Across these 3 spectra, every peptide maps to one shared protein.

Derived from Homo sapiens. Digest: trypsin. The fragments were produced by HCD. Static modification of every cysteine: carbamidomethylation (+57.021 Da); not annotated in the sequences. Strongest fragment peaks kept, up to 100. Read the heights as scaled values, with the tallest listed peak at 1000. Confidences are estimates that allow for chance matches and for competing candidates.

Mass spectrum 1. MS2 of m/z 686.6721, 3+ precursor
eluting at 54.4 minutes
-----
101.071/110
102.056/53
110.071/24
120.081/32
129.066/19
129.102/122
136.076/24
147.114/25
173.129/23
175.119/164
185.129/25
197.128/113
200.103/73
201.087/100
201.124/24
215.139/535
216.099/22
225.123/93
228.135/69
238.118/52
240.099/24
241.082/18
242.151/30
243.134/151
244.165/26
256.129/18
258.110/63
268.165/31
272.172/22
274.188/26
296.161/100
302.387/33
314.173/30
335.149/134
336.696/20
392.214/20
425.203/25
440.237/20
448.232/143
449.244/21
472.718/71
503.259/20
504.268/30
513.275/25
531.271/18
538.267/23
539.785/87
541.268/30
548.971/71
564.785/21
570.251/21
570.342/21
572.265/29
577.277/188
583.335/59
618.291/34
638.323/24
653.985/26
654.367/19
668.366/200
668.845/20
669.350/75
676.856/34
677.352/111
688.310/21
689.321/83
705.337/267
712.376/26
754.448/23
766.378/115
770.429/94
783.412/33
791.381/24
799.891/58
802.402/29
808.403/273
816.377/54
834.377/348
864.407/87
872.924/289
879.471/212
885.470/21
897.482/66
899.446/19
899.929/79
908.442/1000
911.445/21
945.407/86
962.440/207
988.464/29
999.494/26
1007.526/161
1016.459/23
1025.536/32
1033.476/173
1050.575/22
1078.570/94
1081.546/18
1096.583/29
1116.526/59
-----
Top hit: ELAEGRAGLQAQEQELCR (confidence 0.99)
Explained peaks:
101.071 → Q immonium
102.056 → a1
129.066 → internal AG
175.119 → y1
185.129 → internal LA
200.103 → internal QA
201.087 → internal AE
215.139 → a2
225.123 → b2-H2O
240.099 → internal QE-H2O
242.151 → internal LQ
243.134 → b2
258.110 → internal QE
296.161 → b3-H2O
314.173 → b3
335.149 → y2
425.203 → b4-H2O
440.237 → b9-H2O^2
448.232 → y3
449.244 → b9^2
472.718 → y7-H2O^2
504.268 → b10-H2O^2
513.275 → b10^2
539.785 → b11-H2O^2
572.265 → y9-H2O^2
577.277 → y4
638.323 → b6-H2O
677.352 → b13^2
688.310 → y5-NH3
705.337 → y5
766.378 → b8-H2O
799.891 → y14-NH3^2
808.403 → y14^2
816.377 → y6-H2O
834.377 → y6
864.407 → y15-NH3^2
872.924 → y15^2
879.471 → b9-H2O
897.482 → b9
899.446 → y16-H2O^2
899.929 → y16-NH3^2
908.442 → y16^2
945.407 → y7-NH3
962.440 → y7
1007.526 → b10-H2O
1016.459 → y8-NH3
1025.536 → b10
1033.476 → y8
1078.570 → b11-H2O
1096.583 → b11

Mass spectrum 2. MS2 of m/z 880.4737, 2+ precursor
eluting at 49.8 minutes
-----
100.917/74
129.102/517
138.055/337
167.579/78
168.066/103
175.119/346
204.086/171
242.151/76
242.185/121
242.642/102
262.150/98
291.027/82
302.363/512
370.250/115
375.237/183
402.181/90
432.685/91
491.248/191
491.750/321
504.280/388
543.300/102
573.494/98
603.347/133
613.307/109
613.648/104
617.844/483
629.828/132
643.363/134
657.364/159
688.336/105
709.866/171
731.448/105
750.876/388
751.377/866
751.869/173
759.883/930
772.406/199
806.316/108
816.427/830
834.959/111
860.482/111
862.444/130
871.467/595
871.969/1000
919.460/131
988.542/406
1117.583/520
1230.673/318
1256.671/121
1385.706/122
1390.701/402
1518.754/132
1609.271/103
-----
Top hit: KLQCLEQEKVELSR (confidence 0.99)
Explained peaks:
175.119 → y1
242.151 → internal LQ
242.185 → b2
262.150 → y2
370.250 → b3
375.237 → y3
402.181 → internal LQC
504.280 → y4
603.347 → y5
643.363 → b5
731.448 → y6
750.876 → y12-H2O^2
751.377 → y12-NH3^2
759.883 → y12^2
772.406 → b6
816.427 → y13^2
860.482 → y7
871.467 → precursor-H2O^2
871.969 → precursor-NH3^2
988.542 → y8
1117.583 → y9
1230.673 → y10
1256.671 → b10
1385.706 → b11
1390.701 → y11
1518.754 → y12

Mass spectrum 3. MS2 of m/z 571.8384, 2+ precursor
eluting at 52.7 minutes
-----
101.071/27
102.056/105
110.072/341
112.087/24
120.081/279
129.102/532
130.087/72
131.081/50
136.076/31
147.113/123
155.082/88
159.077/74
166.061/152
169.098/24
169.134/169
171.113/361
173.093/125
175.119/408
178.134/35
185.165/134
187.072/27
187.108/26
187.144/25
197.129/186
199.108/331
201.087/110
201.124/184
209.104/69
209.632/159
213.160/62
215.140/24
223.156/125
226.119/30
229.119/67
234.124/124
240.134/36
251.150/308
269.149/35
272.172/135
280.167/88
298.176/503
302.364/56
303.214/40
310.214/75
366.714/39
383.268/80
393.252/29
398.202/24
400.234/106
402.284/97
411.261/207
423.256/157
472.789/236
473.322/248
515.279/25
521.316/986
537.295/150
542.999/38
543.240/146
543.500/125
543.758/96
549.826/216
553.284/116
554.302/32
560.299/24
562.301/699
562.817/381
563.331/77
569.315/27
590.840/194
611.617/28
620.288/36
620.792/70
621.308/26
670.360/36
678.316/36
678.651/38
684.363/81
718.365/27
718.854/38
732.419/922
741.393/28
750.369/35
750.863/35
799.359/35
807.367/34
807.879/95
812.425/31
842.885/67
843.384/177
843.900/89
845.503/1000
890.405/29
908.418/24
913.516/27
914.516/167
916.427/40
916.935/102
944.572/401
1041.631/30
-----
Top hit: TPVLCVAVKR (confidence 0.99)
Explained peaks:
112.087 → R-NH3 immonium
169.134 → internal PV-CO
171.113 → a2
175.119 → y1
185.165 → internal VL-CO
197.129 → internal PV
199.108 → b2
213.160 → internal VL
280.167 → b3-H2O
298.176 → b3
303.214 → y2
310.214 → internal PVL
366.714 → y6^2
383.268 → a4
393.252 → b4-H2O
402.284 → y3
411.261 → b4
423.256 → y7^2
472.789 → y8^2
473.322 → y4
521.316 → y9^2
553.284 → b5-H2O
563.331 → precursor-NH3^2
569.315 → internal PVLCV
670.360 → b6
732.419 → y6
741.393 → b7
845.503 → y7
944.572 → y8
1041.631 → y9

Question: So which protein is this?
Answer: Serine/threonine-protein kinase MRCK gamma (CDC42BPG, Q6DT37).